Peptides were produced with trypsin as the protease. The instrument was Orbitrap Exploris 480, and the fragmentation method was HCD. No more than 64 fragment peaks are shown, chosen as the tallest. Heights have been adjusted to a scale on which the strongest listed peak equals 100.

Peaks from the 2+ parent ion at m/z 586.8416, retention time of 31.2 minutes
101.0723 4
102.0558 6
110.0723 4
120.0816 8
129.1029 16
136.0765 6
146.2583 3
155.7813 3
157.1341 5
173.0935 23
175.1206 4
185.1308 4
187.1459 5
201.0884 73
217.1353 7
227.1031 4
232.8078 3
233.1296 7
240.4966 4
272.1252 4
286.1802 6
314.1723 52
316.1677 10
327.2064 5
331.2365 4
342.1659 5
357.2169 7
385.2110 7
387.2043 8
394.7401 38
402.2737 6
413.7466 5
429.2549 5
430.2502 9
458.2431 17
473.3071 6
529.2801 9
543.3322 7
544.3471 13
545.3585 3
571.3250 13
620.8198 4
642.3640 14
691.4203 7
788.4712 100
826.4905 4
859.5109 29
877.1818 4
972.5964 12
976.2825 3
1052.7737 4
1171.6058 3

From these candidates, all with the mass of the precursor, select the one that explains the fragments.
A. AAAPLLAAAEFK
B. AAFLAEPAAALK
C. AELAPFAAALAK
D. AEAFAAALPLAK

Candidate C, AELAPFAAALAK.

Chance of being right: 0.99
Peak annotations:
mz,ion
102.0558,E immonium
120.0816,F immonium
129.1029,y1-18
157.1341,int(LA-28)
173.0935,a2
185.1308,int(LA)
201.0884,b2
286.1802,a3
314.1723,b3
316.1677,int(APF)
327.2064,int(AAAL)
331.2365,y3
357.2169,a4
385.2110,b4
387.2043,int(APFA)
394.7401,y8(2+)
402.2737,y4
429.2549,int(LAPF)
458.2431,int(PFAAA)
473.3071,y5
544.3471,y6
571.3250,int(PFAAAL)
691.4203,y7
788.4712,y8
859.5109,y9
972.5964,y10